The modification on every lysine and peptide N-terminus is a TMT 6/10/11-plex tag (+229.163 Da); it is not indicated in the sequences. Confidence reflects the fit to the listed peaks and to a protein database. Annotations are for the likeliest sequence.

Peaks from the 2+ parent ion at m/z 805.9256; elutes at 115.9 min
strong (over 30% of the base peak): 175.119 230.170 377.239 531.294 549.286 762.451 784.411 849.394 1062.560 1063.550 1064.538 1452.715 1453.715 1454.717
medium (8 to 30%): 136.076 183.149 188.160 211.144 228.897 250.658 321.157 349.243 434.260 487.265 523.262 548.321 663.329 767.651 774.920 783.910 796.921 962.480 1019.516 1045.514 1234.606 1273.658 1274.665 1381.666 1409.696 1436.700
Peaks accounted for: 175.119 (y1 +R) | 548.321 (y4 +PLY) | 762.451 (y6 +LT) | 1062.560 (y10) | 1234.606 (y12 +GD) | 377.239 (b1 +F) | 434.260 (b2 +G) | 549.286 (b3 +D) | 663.329 (b5 +GG) | 849.394 (b7 +AD) | 962.480 (b8 +L) | 1273.658 (b11 +TPL) | 321.157 (y2-NH3) | 531.294 (y4-NH3) | 1045.514 (b9-H2O) | 349.243 (a1) | 796.921 (p-H2O 2+) | 183.149 (PL-CO internal) | 211.144 (PL internal) | 136.076 (immonium Y) | 230.170 (intact tag) | 1274.665 (b11 iso1)
Interpretation: FGDGGADLTPLYR
Probability correct: 99%
Also possible: n/a
Mods: only the fixed ones; Formula: C70[13C]4H112N17[15N]O22; Theoretical neutral mass: 1609.8303 Da; Precursor error: +3.9 ppm; Bond coverage: 9 of 12; Protein's organism: Lacticaseibacillus rhamnosus

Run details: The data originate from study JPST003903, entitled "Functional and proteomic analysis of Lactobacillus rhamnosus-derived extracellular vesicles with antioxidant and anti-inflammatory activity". The sample derives from Lacticaseibacillus rhamnosus. Enzyme: trypsin. Fragmentation type: HCD.